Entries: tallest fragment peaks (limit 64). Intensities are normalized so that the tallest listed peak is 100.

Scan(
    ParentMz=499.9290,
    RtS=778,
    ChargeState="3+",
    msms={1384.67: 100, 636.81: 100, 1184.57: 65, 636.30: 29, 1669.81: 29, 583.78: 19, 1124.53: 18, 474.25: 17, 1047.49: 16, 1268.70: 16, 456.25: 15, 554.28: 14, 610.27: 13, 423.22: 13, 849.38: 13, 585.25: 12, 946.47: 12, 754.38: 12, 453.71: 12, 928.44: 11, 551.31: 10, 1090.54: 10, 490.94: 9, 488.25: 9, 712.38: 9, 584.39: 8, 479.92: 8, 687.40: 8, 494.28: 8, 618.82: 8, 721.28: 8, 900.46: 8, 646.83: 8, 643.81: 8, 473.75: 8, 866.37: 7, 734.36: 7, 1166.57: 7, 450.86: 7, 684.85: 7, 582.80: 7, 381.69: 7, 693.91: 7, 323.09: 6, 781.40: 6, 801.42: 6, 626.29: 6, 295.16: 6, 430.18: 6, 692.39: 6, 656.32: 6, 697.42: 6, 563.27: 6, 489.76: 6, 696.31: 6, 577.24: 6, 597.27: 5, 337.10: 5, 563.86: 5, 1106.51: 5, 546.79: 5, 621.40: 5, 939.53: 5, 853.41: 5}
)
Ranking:
1) ILSHTEEHKKFE - 0.99
Elemental formula: C67H104N18O21; Theoretical neutral mass: 1496.7623 Da; Error: +1.9 ppm; Bond coverage: 7 of 11; From protein: Very-long-chain (3R)-3-hydroxyacyl-CoA dehydratase 2 (HACD2, Q6Y1H2); Protein positions: 243-254; Species: Homo sapiens; Precursor neutral mass: 1496.765 Da; Order not shown by the fragments: E6-H8, K10-E12
Peaks accounted for:
y3	423.22
y4	551.31
y9-H2O++	583.78
y10++	636.30
y7-H2O	928.44
y7	946.47
y8	1047.49
y9-H2O	1166.57
y9	1184.57
y11	1384.67

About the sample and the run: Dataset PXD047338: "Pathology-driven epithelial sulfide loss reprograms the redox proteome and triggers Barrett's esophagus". The sample under study is from Homo sapiens. Experimental condition: material: esophageal biopsy. Digestion enzyme: trypsin. The instrument in this experiment was timsTOF Pro 2.